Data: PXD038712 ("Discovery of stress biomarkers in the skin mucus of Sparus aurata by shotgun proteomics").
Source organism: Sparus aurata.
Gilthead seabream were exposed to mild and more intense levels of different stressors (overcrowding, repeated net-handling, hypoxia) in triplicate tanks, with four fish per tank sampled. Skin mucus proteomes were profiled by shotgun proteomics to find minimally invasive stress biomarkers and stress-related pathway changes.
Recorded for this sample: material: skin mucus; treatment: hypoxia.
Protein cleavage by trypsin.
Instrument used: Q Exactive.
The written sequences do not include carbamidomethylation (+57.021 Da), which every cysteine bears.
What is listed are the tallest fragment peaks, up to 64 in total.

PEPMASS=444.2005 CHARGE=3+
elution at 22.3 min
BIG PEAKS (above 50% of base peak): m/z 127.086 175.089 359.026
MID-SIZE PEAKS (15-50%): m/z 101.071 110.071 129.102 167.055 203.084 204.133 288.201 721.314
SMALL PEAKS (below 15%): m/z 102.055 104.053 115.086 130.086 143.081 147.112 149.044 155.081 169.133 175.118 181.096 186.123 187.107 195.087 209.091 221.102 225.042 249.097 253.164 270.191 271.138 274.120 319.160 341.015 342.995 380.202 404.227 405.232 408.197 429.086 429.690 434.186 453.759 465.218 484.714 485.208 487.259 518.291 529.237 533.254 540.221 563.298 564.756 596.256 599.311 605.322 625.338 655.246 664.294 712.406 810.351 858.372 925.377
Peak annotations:
147.112  y1
204.133  y2
319.160  y3
434.186  y4
533.254  y5
664.294  y6
721.314  y7
858.372  y8
429.690  y8^2+
529.237  y10^2+
564.756  y11^2+
203.084  b2
274.120  b3
129.102  y1-H2O
130.086  y1-NH3
186.123  y2-H2O
187.107  y2-NH3
484.714  y9-H2O^2+
485.208  y9-NH3^2+
175.089  a2
271.138  internal AAQ
408.197  internal AAQH
101.071  Imm-Q
104.053  Imm-M
110.071  Imm-H
Putative IDs:
* AMAAQHGMVDDGK	0.99
Mods: none; Calculated monoisotopic mass: 1329.5806 Da; Mass error: -0.7 ppm; Bonds covered: 10 of 12